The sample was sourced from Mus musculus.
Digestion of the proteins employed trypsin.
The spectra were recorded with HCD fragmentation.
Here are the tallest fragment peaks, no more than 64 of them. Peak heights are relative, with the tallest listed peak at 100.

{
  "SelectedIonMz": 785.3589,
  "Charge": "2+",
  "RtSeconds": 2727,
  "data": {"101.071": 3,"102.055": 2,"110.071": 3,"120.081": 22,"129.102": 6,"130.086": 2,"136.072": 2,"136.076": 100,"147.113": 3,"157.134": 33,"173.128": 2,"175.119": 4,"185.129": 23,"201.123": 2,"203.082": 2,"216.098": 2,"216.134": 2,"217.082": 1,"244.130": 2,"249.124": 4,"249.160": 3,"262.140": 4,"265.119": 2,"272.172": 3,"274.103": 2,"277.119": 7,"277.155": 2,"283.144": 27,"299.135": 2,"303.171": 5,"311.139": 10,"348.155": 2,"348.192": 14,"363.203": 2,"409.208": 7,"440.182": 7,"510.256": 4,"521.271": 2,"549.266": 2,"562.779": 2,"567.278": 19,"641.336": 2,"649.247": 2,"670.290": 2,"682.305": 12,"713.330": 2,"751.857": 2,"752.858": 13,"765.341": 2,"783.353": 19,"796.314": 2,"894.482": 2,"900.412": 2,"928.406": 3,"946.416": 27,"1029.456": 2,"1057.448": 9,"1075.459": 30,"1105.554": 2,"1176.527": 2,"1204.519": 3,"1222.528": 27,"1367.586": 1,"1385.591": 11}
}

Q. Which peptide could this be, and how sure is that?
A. ALYFEYTDGTFS[Formyl]K - strong, 90%

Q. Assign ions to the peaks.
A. 147.113 (y1 +K), 262.140 (y2 +S[Formyl]), 409.208 (y3 +F), 510.256 (y4 +T), 567.278 (y5 +G), 682.305 (y6 +D), 783.353 (y7 +T), 946.416 (y8 +Y), 1075.459 (y9 +E), 1222.528 (y10 +F), 1385.591 (y11 +Y), 185.129 (b2 +AL), 348.192 (b3 +Y), 129.102 (y1-H2O), 130.086 (y1-NH3), 244.130 (y2-H2O), 549.266 (y5-H2O), 765.341 (y7-H2O), 928.406 (y8-H2O), 1057.448 (y9-H2O), 1204.519 (y10-H2O), 1367.586 (y11-H2O), 157.134 (a2), 217.082 (int TD), 249.124 (int TF), 249.160 (int LY-CO), 265.119 (int YT), 274.103 (int TDG), 277.119 (int FE), 277.155 (int LY), 283.144 (int YF-CO), 311.139 (int YF), 440.182 (int YFE), 102.055 (E immonium), 120.081 (F immonium), 136.076 (Y immonium)